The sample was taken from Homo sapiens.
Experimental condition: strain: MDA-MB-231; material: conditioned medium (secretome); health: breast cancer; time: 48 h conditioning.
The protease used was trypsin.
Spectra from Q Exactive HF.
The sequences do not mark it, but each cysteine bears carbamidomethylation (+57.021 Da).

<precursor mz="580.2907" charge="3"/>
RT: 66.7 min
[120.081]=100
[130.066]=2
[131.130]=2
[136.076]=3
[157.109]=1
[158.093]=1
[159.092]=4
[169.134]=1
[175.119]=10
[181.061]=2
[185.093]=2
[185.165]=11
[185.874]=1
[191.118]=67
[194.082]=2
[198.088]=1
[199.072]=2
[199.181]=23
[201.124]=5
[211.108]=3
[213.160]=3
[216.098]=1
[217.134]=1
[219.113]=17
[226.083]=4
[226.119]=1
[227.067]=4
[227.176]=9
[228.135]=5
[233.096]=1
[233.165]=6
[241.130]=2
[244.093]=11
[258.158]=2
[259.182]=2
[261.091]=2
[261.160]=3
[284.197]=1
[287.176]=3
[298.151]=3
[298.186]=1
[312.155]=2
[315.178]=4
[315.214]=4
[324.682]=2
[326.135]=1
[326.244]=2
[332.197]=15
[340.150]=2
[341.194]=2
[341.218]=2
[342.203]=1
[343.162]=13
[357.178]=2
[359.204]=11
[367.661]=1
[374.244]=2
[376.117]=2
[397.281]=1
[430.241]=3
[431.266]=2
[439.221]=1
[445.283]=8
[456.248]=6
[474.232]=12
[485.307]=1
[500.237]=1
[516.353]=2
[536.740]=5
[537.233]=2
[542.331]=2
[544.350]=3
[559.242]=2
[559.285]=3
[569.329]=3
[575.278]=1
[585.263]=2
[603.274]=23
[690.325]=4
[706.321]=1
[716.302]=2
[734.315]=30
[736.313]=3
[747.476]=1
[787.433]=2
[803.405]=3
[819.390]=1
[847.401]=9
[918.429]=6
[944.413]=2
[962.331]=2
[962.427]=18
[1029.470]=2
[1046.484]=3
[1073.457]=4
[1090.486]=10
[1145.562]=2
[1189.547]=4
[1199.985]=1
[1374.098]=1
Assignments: 120.081: imm(F); 157.109: y1-H2O; 158.093: y1-NH3; 175.119: y1; 233.096: b2; 430.241: y7-NH3²⁺; 474.232: b4; 575.278: a5; 585.263: b5-H2O; 603.274: b5; 706.321: a6; 716.302: b6-H2O; 734.315: b6
Candidate peptides:
- MTQLEMEIQEAFLR (prob. 0.85)
Precursor mass error: +4.2 ppm; Matched intensity: 32%; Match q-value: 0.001; Protein match: DENN domain-containing protein 4C (DENND4C, Q5VZ89); Location: 555-568; Observed mass: 1737.850 Da; Residues the ladder does not order: M1-T2, Q3-L4, E7-L13